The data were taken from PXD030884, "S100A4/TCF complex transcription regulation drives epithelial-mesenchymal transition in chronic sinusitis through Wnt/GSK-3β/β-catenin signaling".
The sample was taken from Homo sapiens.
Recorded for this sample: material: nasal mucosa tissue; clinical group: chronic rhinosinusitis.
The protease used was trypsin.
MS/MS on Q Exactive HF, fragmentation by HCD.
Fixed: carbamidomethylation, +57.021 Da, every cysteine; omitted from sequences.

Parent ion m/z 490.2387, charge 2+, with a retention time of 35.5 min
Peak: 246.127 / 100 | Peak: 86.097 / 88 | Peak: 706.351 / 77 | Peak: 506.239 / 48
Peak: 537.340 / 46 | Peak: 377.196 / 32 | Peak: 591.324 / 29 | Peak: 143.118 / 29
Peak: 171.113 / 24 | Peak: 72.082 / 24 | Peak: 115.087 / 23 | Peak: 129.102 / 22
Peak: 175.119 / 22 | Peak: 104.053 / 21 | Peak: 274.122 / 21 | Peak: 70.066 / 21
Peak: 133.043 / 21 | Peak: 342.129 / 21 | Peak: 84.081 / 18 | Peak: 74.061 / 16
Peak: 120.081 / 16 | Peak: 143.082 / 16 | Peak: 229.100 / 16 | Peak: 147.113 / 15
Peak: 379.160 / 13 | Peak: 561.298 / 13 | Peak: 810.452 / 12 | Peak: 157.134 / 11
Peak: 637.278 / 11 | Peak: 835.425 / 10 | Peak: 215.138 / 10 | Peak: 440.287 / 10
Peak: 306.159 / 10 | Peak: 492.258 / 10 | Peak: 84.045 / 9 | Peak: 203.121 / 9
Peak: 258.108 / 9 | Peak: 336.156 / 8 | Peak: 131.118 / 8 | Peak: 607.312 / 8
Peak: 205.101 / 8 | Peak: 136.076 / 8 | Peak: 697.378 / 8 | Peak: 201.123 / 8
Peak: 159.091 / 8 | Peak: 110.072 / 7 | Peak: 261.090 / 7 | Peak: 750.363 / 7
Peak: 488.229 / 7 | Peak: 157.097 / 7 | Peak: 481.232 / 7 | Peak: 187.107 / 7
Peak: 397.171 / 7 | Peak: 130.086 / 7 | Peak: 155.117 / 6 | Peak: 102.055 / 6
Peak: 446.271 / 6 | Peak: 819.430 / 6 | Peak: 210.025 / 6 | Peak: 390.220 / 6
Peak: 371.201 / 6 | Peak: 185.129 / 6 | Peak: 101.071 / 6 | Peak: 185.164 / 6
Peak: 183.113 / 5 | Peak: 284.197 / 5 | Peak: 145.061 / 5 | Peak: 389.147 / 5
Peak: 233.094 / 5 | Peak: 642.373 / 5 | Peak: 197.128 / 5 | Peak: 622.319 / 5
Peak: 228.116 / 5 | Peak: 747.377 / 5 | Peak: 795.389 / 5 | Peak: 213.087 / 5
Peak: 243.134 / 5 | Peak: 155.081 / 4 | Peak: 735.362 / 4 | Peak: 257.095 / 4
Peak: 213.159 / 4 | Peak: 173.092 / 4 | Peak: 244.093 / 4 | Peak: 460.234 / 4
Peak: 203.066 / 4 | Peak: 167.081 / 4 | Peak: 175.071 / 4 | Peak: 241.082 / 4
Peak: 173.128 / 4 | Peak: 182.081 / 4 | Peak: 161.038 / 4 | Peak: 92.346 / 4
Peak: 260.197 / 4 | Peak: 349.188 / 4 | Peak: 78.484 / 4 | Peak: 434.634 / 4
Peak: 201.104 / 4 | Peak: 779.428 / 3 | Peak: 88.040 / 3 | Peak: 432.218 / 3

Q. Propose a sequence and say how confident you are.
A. CIDVRPGY
Confidence: 0.99
Next best: none

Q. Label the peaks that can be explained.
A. {"immonium P": 70.07, "immonium V": 72.08, "immonium L/I": 86.10, "immonium D": 88.04, "a1": 133.04, "immonium Y": 136.08, "y1": 182.08, "a2": 246.13, "b2": 274.12, "y3": 336.16, "internal-DVR": 371.20, "b3": 389.15, "precursor-H2O 2+": 481.23, "y4": 492.26, "y5": 591.32, "y6": 706.35, "y7": 819.43}

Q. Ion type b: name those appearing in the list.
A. b2 and b3.

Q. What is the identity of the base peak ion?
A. The peak at m/z 246.127 belongs to a2, i.e. the first 2 residues (CI), charge 1+, minus CO.